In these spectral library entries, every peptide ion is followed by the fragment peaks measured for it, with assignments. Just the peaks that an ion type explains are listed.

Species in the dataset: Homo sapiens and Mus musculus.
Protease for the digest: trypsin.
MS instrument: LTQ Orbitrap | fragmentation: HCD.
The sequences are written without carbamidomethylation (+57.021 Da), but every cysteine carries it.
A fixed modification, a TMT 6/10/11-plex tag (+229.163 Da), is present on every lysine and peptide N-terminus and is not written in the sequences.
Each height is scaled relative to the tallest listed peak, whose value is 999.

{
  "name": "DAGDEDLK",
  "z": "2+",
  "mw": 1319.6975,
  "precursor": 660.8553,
  "peaks": [[230.17, 999, "tag ion"], [345.20, 611, "b1+"], [376.28, 427, "y1+"], [388.24, 141, "a2+"], [416.23, 124, "b2+"], [473.25, 81, "b3+"], [489.36, 651, "y2+"], [588.28, 580, "b4+"], [604.39, 107, "y3+"], [689.33, 75, "a5+"], [717.32, 154, "b5+"], [733.43, 219, "y4+"], [832.35, 853, "b6+"], [905.48, 102, "y6+"], [945.43, 151, "b7+"], [976.51, 273, "y7+"]]
}
Confidence: 99%

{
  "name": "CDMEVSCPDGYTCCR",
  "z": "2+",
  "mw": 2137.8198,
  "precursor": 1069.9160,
  "peaks": [[133.04, 183, "C(cam) immonium"], [136.08, 97, "Y immonium"], [158.09, 99, "y1-NH3+"], [175.12, 257, "y1+"], [213.09, 101, "int(PD)"], [230.17, 648, "tag ion"], [262.09, 88, "int(TC)"], [270.11, 165, "int(PDG)"], [318.12, 300, "y2-NH3+"], [321.07, 80, "int(CC)"], [335.15, 117, "y2+"], [362.21, 276, "a1+"], [390.20, 235, "b1+"], [478.15, 170, "y3-NH3+"], [495.18, 87, "y3+"], [505.23, 999, "b2+"], [579.20, 89, "y4-NH3+"], [608.27, 93, "a3+"], [636.27, 296, "b3+"], [737.31, 297, "a4+"], [765.31, 736, "b4+"], [799.29, 80, "y6-NH3+"], [816.31, 989, "y6+"], [836.38, 87, "a5+"], [864.38, 206, "b5+"], [933.40, 78, "b6-H2O+"], [951.41, 129, "b6+"], [1028.39, 79, "y8+"]]
}
Confidence: 99%